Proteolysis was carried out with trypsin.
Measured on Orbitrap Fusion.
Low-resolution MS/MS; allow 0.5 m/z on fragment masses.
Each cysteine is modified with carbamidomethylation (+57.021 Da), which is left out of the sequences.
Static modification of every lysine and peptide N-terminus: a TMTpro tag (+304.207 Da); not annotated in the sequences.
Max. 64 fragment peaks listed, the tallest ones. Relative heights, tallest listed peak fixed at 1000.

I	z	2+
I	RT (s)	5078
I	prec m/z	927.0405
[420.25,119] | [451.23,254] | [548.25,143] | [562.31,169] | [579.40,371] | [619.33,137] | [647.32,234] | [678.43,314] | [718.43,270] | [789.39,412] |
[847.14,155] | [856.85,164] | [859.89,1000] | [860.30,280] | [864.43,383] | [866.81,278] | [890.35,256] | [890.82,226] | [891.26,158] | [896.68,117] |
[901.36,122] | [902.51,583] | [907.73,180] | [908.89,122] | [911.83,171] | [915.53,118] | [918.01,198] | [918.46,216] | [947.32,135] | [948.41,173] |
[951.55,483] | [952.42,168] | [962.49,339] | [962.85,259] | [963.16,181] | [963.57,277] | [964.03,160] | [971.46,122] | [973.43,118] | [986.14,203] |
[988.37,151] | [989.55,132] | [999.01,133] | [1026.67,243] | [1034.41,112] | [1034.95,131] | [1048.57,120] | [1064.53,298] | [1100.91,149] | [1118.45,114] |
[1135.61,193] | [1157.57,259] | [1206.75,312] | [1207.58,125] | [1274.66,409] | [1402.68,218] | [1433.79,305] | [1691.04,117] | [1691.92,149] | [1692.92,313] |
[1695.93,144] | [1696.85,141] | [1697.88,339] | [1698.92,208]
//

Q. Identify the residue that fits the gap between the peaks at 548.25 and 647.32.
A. Peak-to-peak difference 99.07; matches valine (V), residue mass 99.07.

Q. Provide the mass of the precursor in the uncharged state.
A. (m/z − 1.00728) × 2 = 1852.066 Da.

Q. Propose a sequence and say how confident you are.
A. DQVAALSWVQK (0.99)

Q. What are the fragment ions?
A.
| m/z | ion |
|---|---|
| 451.23 | y1 |
| 579.40 | y2 |
| 678.43 | y3 |
| 864.43 | y4 |
| 951.55 | y5 |
| 1064.53 | y6 |
| 1135.61 | y7 |
| 1206.75 | y8 |
| 1433.79 | y10 |
| 420.25 | b1 |
| 548.25 | b2 |
| 647.32 | b3 |
| 718.43 | b4 |
| 789.39 | b5 |
| 902.51 | b6 |
| 1274.66 | b9 |
| 1402.68 | b10 |
| 562.31 | y2-NH3 |
| 971.46 | b7-H2O |
| 1157.57 | b8-H2O |
| 619.33 | a3 |
| 918.01 | prec-H2O++ |
| 952.42 | y5 iso1 |
| 1207.58 | y8 iso1 |

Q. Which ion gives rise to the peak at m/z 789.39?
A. The ion b5 gives the peak at m/z 789.39; it corresponds to the first 5 residues (DQVAA), charge 1+.